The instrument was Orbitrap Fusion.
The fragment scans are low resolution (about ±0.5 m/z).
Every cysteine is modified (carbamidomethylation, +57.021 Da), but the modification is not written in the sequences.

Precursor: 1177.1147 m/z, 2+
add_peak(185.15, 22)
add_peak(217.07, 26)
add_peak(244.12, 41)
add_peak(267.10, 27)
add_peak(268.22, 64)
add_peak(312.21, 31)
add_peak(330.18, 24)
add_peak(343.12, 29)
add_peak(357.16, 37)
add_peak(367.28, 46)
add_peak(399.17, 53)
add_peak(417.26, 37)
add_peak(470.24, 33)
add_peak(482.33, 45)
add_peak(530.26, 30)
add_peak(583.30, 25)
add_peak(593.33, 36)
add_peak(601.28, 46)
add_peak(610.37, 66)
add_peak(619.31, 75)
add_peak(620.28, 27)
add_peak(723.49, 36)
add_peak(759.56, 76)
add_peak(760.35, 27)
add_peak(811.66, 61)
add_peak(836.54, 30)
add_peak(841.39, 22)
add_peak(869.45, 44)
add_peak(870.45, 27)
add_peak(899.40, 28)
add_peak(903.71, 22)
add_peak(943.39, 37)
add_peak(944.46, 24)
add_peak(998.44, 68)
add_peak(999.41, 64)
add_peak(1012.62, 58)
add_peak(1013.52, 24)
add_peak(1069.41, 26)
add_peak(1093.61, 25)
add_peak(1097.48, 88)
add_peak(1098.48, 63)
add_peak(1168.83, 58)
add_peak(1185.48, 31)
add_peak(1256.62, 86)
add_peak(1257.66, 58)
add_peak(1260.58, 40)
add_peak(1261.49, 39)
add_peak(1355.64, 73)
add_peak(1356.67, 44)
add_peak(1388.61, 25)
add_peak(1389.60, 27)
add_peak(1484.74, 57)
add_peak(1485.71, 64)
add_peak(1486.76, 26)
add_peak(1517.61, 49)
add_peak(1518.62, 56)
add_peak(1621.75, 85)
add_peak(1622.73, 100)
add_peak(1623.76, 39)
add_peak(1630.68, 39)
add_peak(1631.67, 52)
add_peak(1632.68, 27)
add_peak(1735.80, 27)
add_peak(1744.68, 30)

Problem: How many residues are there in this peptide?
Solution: It has 20 residues.

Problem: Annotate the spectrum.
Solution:
- y2 +LK[Label:13C(6)15N(2)], 268.22
- y3 +V, 367.28
- y4 +D, 482.33
- y5 +Q, 610.37
- y6 +I, 723.49
- y7 +L, 836.54
- y9 +QE, 1093.61
- y10 +Y, 1256.62
- y11 +V, 1355.64
- y12 +E, 1484.74
- y13 +H, 1621.75
- y13++, 811.66
- y15++ +AI, 903.71
- y17++ +SM, 1012.62
- b2 +DT, 217.07
- b3 +L, 330.18
- b4 +S, 417.26
- b6 +MA, 619.31
- b8 +IH, 869.45
- b9 +E, 998.44
- b10 +V, 1097.48
- b11 +Y, 1260.58
- b12 +Q, 1388.61
- b13 +E, 1517.61
- b13++, 759.56
- b14 +L, 1630.68
- b3-H2O, 312.21
- b4-H2O, 399.17
- b5-H2O, 530.26
- b6-H2O, 601.28
- a8, 841.39
- y18++ or a10, 1069.41
- b6 M+1, 620.28
- b8 M+1, 870.45
- b10 M+1, 1098.48
- y10 M+1, 1257.66
- b11 M+1, 1261.49
- y11 M+1, 1356.67
- b12 M+1, 1389.60
- y12 M+1, 1485.71
- b13 M+1, 1518.62
- y13 M+1, 1622.73

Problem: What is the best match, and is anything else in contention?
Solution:
1. DTLSMAIHEVYQELIQDVLK[Label:13C(6)15N(2)] | 99%

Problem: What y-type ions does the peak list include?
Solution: y2, y3, y4, y5, y6, y7, y9, y10, y11, y12, y13, y15 and y17.

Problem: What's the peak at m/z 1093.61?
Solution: m/z 1093.61 corresponds to y9, i.e. the last 9 residues (QELIQDVLK), charge 1+.

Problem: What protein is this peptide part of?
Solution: Differentially expressed in FDCP 6 homolog (DEF6, Q9H4E7), residues 200 to 219.